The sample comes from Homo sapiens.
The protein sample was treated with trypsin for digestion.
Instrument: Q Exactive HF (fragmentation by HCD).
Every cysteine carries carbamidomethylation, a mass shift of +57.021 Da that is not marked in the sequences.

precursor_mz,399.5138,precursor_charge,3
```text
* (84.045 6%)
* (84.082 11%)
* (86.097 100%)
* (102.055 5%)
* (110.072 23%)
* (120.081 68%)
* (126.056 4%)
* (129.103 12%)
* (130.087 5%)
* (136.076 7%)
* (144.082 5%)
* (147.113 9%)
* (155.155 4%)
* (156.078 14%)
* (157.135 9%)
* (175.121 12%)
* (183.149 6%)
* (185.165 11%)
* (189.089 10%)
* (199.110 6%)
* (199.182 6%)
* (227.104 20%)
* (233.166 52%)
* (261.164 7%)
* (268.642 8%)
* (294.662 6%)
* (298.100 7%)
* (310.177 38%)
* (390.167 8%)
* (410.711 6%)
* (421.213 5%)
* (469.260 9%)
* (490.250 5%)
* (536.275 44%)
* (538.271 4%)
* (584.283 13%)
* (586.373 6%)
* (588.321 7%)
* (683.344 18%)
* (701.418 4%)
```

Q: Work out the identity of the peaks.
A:
120.08 imm(F)
110.07 imm(H)
683.34 y5
584.28 y4
175.12 y1
189.09 a2
469.26 y3
410.71 y6++
84.05 imm(E-H2O)
102.06 imm(E)

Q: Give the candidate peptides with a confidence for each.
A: SECHVDFFR
Match confidence: almost certain, 99%

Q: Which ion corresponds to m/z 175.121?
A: Peak m/z 175.121 -> y1: the last residue (R), charge 1+.

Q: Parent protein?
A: Multidrug and toxin extrusion protein 2 (SLC47A2, Q86VL8), residues 546 to 554.